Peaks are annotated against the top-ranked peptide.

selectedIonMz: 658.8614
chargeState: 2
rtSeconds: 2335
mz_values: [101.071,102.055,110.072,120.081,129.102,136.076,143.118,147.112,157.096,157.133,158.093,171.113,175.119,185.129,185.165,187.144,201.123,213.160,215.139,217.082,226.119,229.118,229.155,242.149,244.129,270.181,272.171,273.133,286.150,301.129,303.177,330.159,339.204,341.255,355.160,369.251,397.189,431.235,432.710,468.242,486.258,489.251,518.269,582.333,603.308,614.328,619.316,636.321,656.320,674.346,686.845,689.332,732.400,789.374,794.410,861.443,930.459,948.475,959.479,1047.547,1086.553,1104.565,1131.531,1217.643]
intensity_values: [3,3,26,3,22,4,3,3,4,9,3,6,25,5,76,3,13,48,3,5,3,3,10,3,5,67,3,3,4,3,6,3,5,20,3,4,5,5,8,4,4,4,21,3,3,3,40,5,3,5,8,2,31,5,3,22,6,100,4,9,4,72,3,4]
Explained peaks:
mz,ion
175.119,y1 +R
303.177,y2 +Q
431.235,y3 +Q
518.269,y4 +S
619.316,y5 +T
732.400,y6 +L
861.443,y7 +E
948.475,y8 +S
1047.547,y9 +V
1104.565,y10 +G
1217.643,y11 +L
213.160,b2 +VL
270.181,b3 +G
369.251,b4 +V
158.093,y1-NH3
286.150,y2-NH3
930.459,y8-H2O
1086.553,y10-H2O
185.165,a2
341.255,a4
129.102,int GV-CO
143.118,int LG-CO
157.096,int GV
171.113,int LG
187.144,int LT-CO
215.139,int LT
217.082,int SE
226.119,int GVS-H2O
244.129,int GVS
101.071,imm(Q)
102.055,imm(E)
Proposed peptide: VLGVSELTSQQR (confident)
Elemental formula: C55H97N17O20; Precursor error: -1.0 ppm; Backbone bonds with an ion: 11 of 11; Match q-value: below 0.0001; Protein's organism: Frankia alni; Observed mass: 1315.708 Da

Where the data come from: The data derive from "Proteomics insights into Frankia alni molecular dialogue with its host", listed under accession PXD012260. Sample species: Frankia alni ACN14a. Experimental condition: strain: ACN14a. Enzyme: trypsin. Mass spectrometer used: Q Exactive.